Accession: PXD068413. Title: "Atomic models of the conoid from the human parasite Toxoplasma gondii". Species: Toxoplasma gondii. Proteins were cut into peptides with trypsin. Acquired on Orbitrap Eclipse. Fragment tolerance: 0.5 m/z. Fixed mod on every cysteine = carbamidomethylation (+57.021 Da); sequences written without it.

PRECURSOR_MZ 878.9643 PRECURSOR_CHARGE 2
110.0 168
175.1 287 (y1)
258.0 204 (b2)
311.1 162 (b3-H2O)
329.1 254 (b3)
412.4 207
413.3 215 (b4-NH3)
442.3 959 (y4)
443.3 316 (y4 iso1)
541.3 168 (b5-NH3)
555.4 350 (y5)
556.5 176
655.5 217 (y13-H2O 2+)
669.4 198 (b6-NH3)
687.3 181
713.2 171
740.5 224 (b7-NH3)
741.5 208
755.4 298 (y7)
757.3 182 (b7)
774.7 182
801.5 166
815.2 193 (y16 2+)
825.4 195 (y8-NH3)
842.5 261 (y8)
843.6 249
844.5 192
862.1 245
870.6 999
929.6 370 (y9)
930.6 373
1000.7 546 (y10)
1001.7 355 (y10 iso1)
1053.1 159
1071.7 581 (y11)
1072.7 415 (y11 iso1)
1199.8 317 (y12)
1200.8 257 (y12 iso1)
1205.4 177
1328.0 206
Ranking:
1. QEATQQAASSSILPAVR, probability 99%
Molecular formula: C73H125N23O27; Theoretical neutral mass: 1755.9115 Da; Share of listed intensity explained: 65%; Bonds covered: 12 of 16; From protein: Sel1 repeat-containing protein (TGME49_254490, S8F782); Location: 532-548; Taxon: Toxoplasma gondii; Precursor neutral mass: 1755.914 Da; Order not fixed by the main ion series: T4-Q5, S11-I12, P14-V16